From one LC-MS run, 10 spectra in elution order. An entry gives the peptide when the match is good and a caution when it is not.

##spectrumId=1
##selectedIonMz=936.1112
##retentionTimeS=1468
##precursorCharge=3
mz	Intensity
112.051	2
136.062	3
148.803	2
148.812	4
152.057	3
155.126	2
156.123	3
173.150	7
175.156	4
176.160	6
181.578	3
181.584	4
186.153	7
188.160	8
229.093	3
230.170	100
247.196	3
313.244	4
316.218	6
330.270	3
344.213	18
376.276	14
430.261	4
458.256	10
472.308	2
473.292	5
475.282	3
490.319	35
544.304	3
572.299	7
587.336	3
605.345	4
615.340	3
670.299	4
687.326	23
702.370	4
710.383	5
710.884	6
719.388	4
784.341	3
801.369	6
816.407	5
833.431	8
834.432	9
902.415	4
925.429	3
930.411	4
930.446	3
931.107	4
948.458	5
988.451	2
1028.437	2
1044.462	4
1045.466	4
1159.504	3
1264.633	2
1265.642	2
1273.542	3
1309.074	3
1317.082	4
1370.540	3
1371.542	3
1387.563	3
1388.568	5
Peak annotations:
y1+ 376.276
y2+ 490.319
y3+ 605.345
y4+ 719.388
y5+ 833.431
y6+ 948.458
y8++ 710.383
b1+ 344.213
b2+ 458.256
b3+ 572.299
b4+ 687.326
b5+ 801.369
b6+ 930.411
b7+ 1044.462
b10+ 1387.563
y2-H2O+ 472.308
y2-NH3+ 473.292
y3-H2O+ 587.336
y5-NH3+ 816.407
b4-NH3+ 670.299
b5-NH3+ 784.341
b10-NH3+ 1370.540
a1+ 316.218
a2+ 430.261
a3+ 544.304
a6+ 902.415
int. NN 229.093
whole tag 230.170
y8++ 13C 710.884
y5+ 13C 834.432
b7+ 13C 1045.466
b10-NH3+ 13C 1371.542
b10+ 13C 1388.568
Putative peptide: [TMT6plex]-NNNDNENNNDNK[TMT6plex]N[Deamidated]NNDNK[TMT6plex] [very likely, 95%]
Stretches of unproven order: N8-D10, N11-K12

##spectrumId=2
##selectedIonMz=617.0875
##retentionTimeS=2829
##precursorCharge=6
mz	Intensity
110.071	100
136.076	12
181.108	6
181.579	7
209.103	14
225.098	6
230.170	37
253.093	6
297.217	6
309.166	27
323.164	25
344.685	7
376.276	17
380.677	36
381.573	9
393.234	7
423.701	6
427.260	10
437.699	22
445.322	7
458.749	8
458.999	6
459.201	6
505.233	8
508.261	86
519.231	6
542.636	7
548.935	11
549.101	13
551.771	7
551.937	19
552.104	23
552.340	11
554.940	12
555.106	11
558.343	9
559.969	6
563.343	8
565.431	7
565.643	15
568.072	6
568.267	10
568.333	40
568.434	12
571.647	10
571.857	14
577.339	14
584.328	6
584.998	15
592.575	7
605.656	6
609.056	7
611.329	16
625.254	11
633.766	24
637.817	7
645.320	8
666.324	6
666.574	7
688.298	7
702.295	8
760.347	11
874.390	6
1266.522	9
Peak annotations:
y1+ 376.276
y3++ 445.322
y3+++ 297.217
b1+ 393.234
b2+ 508.261
b3+ 645.320
b3++ 323.164
b4+ 760.347
b4++ 380.677
b5+ 874.390
b5++ 437.699
b6++ 519.231
b8+ 1266.522
b8++ 633.766
b9++ 702.295
b8-NH3++ 625.254
int. HA-CO 181.108
int. HA 209.103
int. HS 225.098
int. DH 253.093
immonium H 110.071
immonium Y 136.076
whole tag 230.170
Putative peptide: [TMT6plex]-YDHDNYNDHAHS[Phospho]Y[Phospho]S[Phospho]NHSS[Phospho]DRK[TMT6plex]K[TMT6plex] [long shot, 20%]; [TMT6plex]-YDHDNYNDHAHS[Phospho]Y[Phospho]S[Phospho]NHS[Phospho]SDRK[TMT6plex]K[TMT6plex] [long shot, 20%]; [TMT6plex]-YDHDNYNDHAHS[Phospho]YS[Phospho]NHS[Phospho]S[Phospho]DRK[TMT6plex]K[TMT6plex] [long shot, 20%]; [TMT6plex]-YDHDNYNDHAHSY[Phospho]S[Phospho]NHS[Phospho]S[Phospho]DRK[TMT6plex]K[TMT6plex] [long shot, 15%]
The site of the modification is ambiguous.

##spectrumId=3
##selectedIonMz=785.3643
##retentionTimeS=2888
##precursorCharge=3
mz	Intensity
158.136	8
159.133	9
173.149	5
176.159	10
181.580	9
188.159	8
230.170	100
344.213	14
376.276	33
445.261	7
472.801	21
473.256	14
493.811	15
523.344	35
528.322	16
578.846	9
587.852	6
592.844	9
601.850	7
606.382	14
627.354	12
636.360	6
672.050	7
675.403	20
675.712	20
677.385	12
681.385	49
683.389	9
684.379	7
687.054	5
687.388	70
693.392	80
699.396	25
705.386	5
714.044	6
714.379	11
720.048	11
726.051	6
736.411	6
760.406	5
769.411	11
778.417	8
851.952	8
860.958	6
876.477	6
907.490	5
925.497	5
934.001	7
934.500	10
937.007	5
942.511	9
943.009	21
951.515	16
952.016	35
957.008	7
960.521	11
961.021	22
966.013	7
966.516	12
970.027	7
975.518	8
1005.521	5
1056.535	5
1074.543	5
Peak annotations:
y1+ 376.276
y2+ 523.344
b1+ 344.213
b2+ 473.256
b4++ 493.811
y3-H3PO4+ 606.382
b5-H3PO4++ 528.322
b6-H3PO4++ 592.844
b7-H3PO4++ 636.360
a2+ 445.261
whole tag 230.170
Putative peptide: [TMT6plex]-NEK[TMT6plex]RS[Phospho]ESNS[Phospho]T[Phospho]FK[TMT6plex] [very likely, 90%]; [TMT6plex]-NEK[TMT6plex]RSES[Phospho]NS[Phospho]T[Phospho]FK[TMT6plex] [long shot, 5%]
The site of the modification is ambiguous.
Stretches of unproven order: K3-R4, S5-T10

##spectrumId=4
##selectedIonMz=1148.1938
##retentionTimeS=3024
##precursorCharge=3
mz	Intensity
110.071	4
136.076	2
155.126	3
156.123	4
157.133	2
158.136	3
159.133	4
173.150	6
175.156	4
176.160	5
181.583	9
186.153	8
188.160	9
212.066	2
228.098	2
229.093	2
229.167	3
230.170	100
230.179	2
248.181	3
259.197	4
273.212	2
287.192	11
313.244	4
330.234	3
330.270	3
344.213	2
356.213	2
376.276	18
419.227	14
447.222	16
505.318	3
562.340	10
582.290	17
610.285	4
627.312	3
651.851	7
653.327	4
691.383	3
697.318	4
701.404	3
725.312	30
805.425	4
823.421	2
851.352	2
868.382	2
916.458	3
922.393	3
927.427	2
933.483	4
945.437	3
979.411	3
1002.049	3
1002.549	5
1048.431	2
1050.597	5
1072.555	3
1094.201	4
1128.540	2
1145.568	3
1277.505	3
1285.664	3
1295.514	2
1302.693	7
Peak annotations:
y1+ 376.276
y2+ 505.318
y3+ 562.340
y4+ 691.383
y5+ 805.425
y6+ 933.483
y9+ 1302.693
y9++ 651.851
y12++ 823.421
y13++ 1002.049
b1+ 287.192
b2+ 447.222
b3+ 610.285
b4+ 725.312
y6-NH3+ 916.458
y7-NH3+ 1072.555
y9-NH3+ 1285.664
b6-CH4SO+ 922.393
b7-CH4SO+ 979.411
a1+ 259.197
a2+ 419.227
a3+ 582.290
a4+ 697.318
int. DK[TMT6plex]VE 701.404
immonium Y 136.076
whole tag 230.170
y13++ 13C 1002.549
Putative peptide: [TMT6plex]-GC[Carbamidomethyl]YDM[Oxidation]NGS[Phospho]NDK[TMT6plex]VEDNVRQNEGEK[TMT6plex] as its M+1 isotope [very likely, 95%]
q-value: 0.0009 | Stretches of unproven order: M5-D10, V12-D14, N15-R17

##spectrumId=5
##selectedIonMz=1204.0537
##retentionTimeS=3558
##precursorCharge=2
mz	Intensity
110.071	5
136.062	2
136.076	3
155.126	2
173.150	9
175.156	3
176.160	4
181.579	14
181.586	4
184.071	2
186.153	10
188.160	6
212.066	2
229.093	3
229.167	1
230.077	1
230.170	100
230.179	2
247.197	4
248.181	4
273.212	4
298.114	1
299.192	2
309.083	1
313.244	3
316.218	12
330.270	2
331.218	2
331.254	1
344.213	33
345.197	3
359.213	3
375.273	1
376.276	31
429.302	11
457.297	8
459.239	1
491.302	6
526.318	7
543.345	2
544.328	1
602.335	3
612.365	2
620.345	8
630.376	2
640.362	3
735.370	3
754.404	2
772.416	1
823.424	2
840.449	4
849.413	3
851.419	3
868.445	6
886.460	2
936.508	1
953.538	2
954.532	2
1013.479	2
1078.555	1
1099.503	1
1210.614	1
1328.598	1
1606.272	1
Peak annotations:
y1+ 376.276
y2+ 491.302
y3+ 620.345
y4+ 735.370
y5+ 849.413
b1+ 344.213
b2+ 457.297
b3+ 544.328
b5+ 772.416
b6+ 886.460
y3-H2O+ 602.335
b3-H2O+ 526.318
b4-H2O+ 640.362
b5-H2O+ 754.404
b6-H2O+ 868.445
a1+ 316.218
a2+ 429.302
immonium Y 136.076
whole tag 230.170
Putative peptide: [TMT6plex]-NISNNNINNS[Phospho]YNDEDK[TMT6plex] as its M+1 isotope [toss-up, 45%]; [TMT6plex]-NISNNNINNSY[Phospho]NDEDK[TMT6plex] as its M+1 isotope [long shot, 30%]; [TMT6plex]-NIS[Phospho]NNNINNSYNDEDK[TMT6plex] as its M+1 isotope [long shot, 20%]
The site of the modification is ambiguous.

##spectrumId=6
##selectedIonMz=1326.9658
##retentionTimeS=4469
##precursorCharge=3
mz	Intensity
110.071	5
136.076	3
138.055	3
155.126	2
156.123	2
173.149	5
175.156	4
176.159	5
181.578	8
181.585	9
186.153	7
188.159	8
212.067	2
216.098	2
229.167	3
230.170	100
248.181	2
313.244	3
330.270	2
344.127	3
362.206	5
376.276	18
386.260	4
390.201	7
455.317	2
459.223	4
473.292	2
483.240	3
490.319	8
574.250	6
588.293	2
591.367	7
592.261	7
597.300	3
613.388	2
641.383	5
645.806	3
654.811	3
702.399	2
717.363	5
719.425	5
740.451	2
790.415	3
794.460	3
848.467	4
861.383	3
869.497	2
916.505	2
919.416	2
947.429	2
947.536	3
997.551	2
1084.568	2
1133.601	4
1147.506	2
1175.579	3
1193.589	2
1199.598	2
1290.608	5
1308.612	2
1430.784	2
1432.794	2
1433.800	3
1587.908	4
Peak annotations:
y1+ 376.276
y2+ 490.319
y3+ 591.367
y4+ 719.425
y5+ 848.467
y6+ 947.536
y8+ 1133.601
y10+ 1587.908
y10++ 794.460
b1+ 390.201
b3+ 592.261
b6+ 1193.589
b6++ 597.300
b7+ 1308.612
b7++ 654.811
y2-NH3+ 473.292
y4-NH3+ 702.399
b2-H2O+ 459.223
b3-H2O+ 574.250
b6-H2O+ 1175.579
b6-H2O++ 588.293
b7-H2O+ 1290.608
b7-H2O++ 645.806
a1+ 362.206
int. PMD 344.127
int. EPK[TMT6plex]G 641.383
int. DK[TMT6plex]ED 717.363
int. PK[TMT6plex]GEV 740.451
int. PK[TMT6plex]GEVE 869.497
whole tag 230.170
Putative peptide: [TMT6plex]-C[Carbamidomethyl]SDK[TMT6plex]EDDS[Phospho]PMDESINEPK[TMT6plex]GEVEQTNK[TMT6plex] as its M+1 isotope [likely, 80%]; [TMT6plex]-C[Carbamidomethyl]SDK[TMT6plex]EDDSPMDES[Phospho]INEPK[TMT6plex]GEVEQTNK[TMT6plex] as its M+1 isotope [long shot, 5%]
The site of the modification is ambiguous.

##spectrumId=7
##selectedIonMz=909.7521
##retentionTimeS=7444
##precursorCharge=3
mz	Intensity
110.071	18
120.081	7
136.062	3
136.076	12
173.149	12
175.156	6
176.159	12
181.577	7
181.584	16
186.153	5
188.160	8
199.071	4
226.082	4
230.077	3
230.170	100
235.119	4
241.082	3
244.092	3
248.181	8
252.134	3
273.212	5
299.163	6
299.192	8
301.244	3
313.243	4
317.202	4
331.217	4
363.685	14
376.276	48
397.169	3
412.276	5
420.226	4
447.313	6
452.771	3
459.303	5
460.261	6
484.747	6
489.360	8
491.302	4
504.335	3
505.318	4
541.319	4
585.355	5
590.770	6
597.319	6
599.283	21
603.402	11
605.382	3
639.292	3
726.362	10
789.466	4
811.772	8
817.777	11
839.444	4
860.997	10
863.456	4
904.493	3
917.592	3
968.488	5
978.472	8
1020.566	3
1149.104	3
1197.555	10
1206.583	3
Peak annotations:
y1+ 376.276
y2+ 489.360
y3+ 603.402
b1+ 331.217
b2+ 460.261
b3+ 597.319
b3++ 299.163
b4+ 726.362
b4++ 363.685
b5+ 839.444
b5++ 420.226
b6+ 968.488
b6++ 484.747
b8+ 1197.555
b8++ 599.283
b8-NH3++ 590.770
immonium H 110.071
whole tag 230.170
Putative peptide: [TMT6plex]-TEHELENDILS[Phospho]S[Phospho]S[Phospho]SINIK[TMT6plex] [long shot, 25%]; [TMT6plex]-TEHELENDILS[Phospho]S[Phospho]SS[Phospho]INIK[TMT6plex] [long shot, 25%]; [TMT6plex]-TEHELENDILS[Phospho]SS[Phospho]S[Phospho]INIK[TMT6plex] [long shot, 20%]; [TMT6plex]-TEHELENDILSS[Phospho]S[Phospho]S[Phospho]INIK[TMT6plex] [long shot, 20%]
The site of the modification is ambiguous.

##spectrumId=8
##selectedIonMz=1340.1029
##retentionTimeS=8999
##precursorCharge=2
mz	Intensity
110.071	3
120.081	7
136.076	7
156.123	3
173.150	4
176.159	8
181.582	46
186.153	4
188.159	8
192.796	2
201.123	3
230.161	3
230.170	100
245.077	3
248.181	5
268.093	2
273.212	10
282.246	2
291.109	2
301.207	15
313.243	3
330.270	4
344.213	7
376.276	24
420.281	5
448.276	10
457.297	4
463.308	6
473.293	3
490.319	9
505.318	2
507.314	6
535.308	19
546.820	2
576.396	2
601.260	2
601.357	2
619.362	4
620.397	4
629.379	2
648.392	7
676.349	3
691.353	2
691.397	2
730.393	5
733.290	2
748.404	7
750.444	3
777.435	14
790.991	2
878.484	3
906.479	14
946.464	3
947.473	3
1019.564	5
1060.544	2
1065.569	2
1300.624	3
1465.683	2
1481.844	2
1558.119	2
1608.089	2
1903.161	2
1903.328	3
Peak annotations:
y1+ 376.276
y2+ 490.319
y3+ 619.362
y4+ 748.404
b1+ 301.207
b2+ 448.276
b3+ 535.308
b4+ 648.392
b5+ 777.435
b6+ 906.479
b7+ 1019.564
y2-NH3+ 473.293
y4-H2O+ 730.393
y6-H3PO4+ 946.464
a1+ 273.212
a2+ 420.281
a3+ 507.314
a4+ 620.397
a6+ 878.484
immonium F 120.081
immonium Y 136.076
whole tag 230.170
y6-H3PO4+ 13C 947.473
Putative peptide: [TMT6plex]-AFSIEEIYGS[Phospho]DIT[Phospho]DEENK[TMT6plex] as its M+1 isotope [toss-up, 45%]; [TMT6plex]-AFSIEEIY[Phospho]GSDIT[Phospho]DEENK[TMT6plex] as its M+1 isotope [long shot, 35%]; [TMT6plex]-AFSIEEIY[Phospho]GS[Phospho]DITDEENK[TMT6plex] as its M+1 isotope [long shot, 20%]
The site of the modification is ambiguous.

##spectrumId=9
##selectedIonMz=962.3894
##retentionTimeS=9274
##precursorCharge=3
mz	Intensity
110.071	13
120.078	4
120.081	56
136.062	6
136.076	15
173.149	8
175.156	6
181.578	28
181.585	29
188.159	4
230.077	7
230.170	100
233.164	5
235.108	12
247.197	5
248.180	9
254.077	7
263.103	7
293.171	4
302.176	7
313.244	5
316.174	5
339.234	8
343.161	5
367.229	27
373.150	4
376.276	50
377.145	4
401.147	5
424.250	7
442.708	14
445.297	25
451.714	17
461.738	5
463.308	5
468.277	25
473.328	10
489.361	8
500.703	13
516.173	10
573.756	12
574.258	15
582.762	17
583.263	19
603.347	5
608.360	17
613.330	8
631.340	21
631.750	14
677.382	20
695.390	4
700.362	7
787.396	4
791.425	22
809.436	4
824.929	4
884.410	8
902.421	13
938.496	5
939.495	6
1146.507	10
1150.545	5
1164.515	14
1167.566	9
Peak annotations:
y1+ 376.276
b1+ 367.229
b2+ 468.277
b3+ 631.340
b3++ 316.174
b6++ 500.703
b8++ 631.750
y2-H3PO4+ 445.297
y3-H3PO4+ 608.360
b3-H2O+ 613.330
b4-H2O+ 700.362
b5-H3PO4+ 787.396
b6-H3PO4+ 902.421
b6-H3PO4++ 451.714
b8-H3PO4+ 1164.515
b8-H3PO4++ 582.762
a1+ 339.234
a3+ 603.347
int. ND 230.077
int. DF-CO 235.108
int. DF 263.103
int. IND 343.161
int. NDF 377.145
immonium H 110.071
immonium F 120.081
immonium Y 136.076
whole tag 230.170
b8-H3PO4++ 13C 583.263
Putative peptide: [TMT6plex]-HTYSS[Phospho]DFDFINDFNS[Phospho]YS[Phospho]K[TMT6plex] [toss-up, 50%]; [TMT6plex]-HTYS[Phospho]SDFDFINDFNS[Phospho]YS[Phospho]K[TMT6plex] [toss-up, 45%]
The site of the modification is ambiguous.

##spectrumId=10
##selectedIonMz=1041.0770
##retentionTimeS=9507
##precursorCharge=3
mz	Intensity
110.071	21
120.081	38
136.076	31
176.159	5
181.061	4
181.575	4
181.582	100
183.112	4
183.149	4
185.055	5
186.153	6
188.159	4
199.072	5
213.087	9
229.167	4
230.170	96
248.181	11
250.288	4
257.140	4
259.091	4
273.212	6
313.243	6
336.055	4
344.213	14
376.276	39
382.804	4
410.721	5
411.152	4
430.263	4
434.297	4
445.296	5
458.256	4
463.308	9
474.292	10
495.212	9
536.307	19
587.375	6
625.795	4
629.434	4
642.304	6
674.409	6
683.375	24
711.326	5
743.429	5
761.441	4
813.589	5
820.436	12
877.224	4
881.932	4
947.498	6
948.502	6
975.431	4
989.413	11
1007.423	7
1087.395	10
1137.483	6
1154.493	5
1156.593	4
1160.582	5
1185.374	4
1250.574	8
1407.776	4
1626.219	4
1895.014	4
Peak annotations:
y1+ 376.276
y2+ 536.307
y3+ 683.375
y4+ 820.436
y4++ 410.721
b1+ 344.213
b2+ 458.256
b4-H3PO4+ 642.304
b7-H3PO4+ 1007.423
b7-H2O+ 1087.395
b8-H3PO4+ 1154.493
a2+ 430.263
immonium H 110.071
immonium F 120.081
immonium Y 136.076
whole tag 230.170
Putative peptide: [TMT6plex]-NNS[Phospho]DSYDFLY[Phospho]FSS[Phospho]YEHFC[Carbamidomethyl]K[TMT6plex] [long shot, 10%]; [TMT6plex]-NNS[Phospho]DSYDFLY[Phospho]FS[Phospho]SYEHFC[Carbamidomethyl]K[TMT6plex] [long shot, 10%]; [TMT6plex]-NNS[Phospho]DS[Phospho]YDFLY[Phospho]FSSYEHFC[Carbamidomethyl]K[TMT6plex] [long shot, 5%]; [TMT6plex]-NNS[Phospho]DSYDFLYFS[Phospho]S[Phospho]YEHFC[Carbamidomethyl]K[TMT6plex] [long shot, 5%]
The site of the modification is ambiguous.

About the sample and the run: Species sampled: Plasmodium falciparum 3D7. Sample conditions: strain: 3D7 DiCre PP7-HA:loxP; material: schizonts (saponin-lysed parasite pellet); medium: RPMI 1640 with Albumax II in human erythrocytes; extract: SMOAC phosphopeptide enrichment, basic reversed-phase fractionation; tmt channels: vehicle (DMSO) vs rapamycin-induced PP7 disruption, 5 each; fraction: fraction 4. Proteolytic enzyme: trypsin. Spectra from Orbitrap Eclipse, fragmentation method HCD.